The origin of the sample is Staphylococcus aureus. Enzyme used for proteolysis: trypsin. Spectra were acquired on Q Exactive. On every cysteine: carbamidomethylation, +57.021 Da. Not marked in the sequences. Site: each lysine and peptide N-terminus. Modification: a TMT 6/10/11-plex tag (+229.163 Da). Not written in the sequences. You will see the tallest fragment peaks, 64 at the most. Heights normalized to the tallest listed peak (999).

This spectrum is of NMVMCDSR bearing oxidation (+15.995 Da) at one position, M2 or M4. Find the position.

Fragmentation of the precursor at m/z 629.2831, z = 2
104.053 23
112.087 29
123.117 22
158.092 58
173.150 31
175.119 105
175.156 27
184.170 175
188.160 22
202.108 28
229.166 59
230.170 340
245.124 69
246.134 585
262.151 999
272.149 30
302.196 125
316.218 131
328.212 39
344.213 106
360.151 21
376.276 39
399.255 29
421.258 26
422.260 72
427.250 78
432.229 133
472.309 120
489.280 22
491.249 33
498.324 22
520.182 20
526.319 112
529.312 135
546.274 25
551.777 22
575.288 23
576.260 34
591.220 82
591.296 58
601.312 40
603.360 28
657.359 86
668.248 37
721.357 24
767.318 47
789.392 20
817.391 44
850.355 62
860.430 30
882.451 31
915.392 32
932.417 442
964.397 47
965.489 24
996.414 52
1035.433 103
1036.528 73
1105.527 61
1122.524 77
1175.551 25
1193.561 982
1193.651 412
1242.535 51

Supporting ion data: b2+ at 491.249, y5+ at 668.248 and y6+ at 767.318. Fit: M2, not M4. With the modification at M2, the peptide reads NM[Oxidation]VMCDSR.

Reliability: high, 99%
Explained peaks:
- imm M, 104.053
- imm R-NH3, 112.087
- y1-NH3+, 158.092
- y1+, 175.119
- intact tag, 230.170
- y2-NH3+, 245.124
- y2+, 262.151
- a1+, 316.218
- b1+, 344.213
- y3-NH3+, 360.151
- b2-CH4SO+, 427.250
- b2+, 491.249
- y4-NH3+, 520.182
- b3-CH4SO+, 526.319
- b4-CH4SO+, 657.359
- y5+, 668.248
- b4+, 721.357
- y6+, 767.318
- b5-CH4SO+, 817.391
- y7-CH4SO+, 850.355
- b6-CH4SO+, 932.417
- b6+, 996.414